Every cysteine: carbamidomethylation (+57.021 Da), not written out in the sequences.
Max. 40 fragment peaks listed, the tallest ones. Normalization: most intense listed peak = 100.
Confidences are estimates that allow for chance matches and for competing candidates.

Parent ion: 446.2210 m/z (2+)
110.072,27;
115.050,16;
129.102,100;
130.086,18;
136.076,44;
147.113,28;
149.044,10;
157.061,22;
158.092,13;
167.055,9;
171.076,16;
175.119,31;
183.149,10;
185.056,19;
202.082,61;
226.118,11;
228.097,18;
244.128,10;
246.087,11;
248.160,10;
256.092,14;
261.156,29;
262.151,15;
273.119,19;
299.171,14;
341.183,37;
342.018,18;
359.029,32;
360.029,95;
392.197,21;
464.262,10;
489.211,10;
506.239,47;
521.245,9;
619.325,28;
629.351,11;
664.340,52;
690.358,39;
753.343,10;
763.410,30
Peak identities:
m/z 147.113: y1
m/z 261.156: y2
m/z 392.197: y3
m/z 506.239: y4
m/z 619.325: y5
m/z 690.358: y6
m/z 202.082: b2
m/z 273.119: b3
m/z 129.102: y1-H2O
m/z 130.086: y1-NH3
m/z 244.128: y2-NH3
m/z 489.211: y4-NH3
m/z 185.056: b2-NH3
m/z 256.092: b3-NH3
m/z 299.171: internal-NAL
Leading candidate: SNALNMNK [99%]
Calculated monoisotopic mass: 890.4280 Da
Mass error: -0.6 ppm
Intensity explained: 45%
Bond coverage: 6 of 7
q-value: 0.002
From protein: Nebulin (Neb, A0A571BF58)
Neutral mass: 890.427 Da
Residues the ladder does not order: S1-N2

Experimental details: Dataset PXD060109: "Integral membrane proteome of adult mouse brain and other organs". The sample under study is from Mus musculus. Experimental condition: genotype: wild type; material: skeletal muscle; extract: integral membrane fraction (carbonate-extracted); time: adult. Proteolysis: trypsin.